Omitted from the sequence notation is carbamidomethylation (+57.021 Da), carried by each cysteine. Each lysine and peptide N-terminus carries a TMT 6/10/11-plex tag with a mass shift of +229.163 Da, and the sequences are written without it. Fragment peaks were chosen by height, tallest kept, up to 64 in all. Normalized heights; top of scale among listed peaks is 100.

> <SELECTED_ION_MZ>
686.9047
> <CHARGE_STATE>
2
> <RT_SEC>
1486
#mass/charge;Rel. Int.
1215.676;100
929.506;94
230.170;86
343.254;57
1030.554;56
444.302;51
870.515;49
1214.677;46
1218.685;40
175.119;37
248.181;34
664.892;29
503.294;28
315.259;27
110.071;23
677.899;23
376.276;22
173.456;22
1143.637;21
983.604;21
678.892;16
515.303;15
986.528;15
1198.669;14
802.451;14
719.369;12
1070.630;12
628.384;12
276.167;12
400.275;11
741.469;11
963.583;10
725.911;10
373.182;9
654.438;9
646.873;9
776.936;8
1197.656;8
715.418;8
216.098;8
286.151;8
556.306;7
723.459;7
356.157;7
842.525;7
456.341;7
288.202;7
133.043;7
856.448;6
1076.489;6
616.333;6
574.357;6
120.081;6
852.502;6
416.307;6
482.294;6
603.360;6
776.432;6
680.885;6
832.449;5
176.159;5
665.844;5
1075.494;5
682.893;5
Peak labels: y1 +R at 175.12 | y4 +ISQ at 503.29 | y6 +SE at 719.37 | y7 +L at 832.45 | y8 +P at 929.51 | y9 +T at 1030.55 | b1 +L at 343.25 | b2 +T at 444.30 | b4 +PL at 654.44 | b5 +S at 741.47 | b6 +E at 870.52 | b7 +I at 983.60 | b8 +S at 1070.63 | y2-NH3 at 286.15 | y3-NH3 at 373.18 | b5-H2O at 723.46 | b6-H2O at 852.50 | a1 at 315.26 | a2 at 416.31 | prec-H2O^2 at 677.90 | internal SQ at 216.10 | intact tag at 230.17
Rank 1: LTPLSEISQR
ID confidence: 0.99
Calculated monoisotopic mass: 1371.7925 Da
Explained intensity: 50%
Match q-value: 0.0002
Protein match: Dedicator of cytokinesis protein 9 (DOCK9, Q9BZ29)
Position in protein: 1822-1831
Species: Homo sapiens
Measured neutral mass: 1371.795 Da
Order not shown by the fragments: none

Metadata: The sample was taken from Homo sapiens. Experimental condition: material: sperm from semen; clinical group: normal. Protease used: trypsin. Tandem mass spectra were obtained on Orbitrap Fusion by means of HCD fragmentation.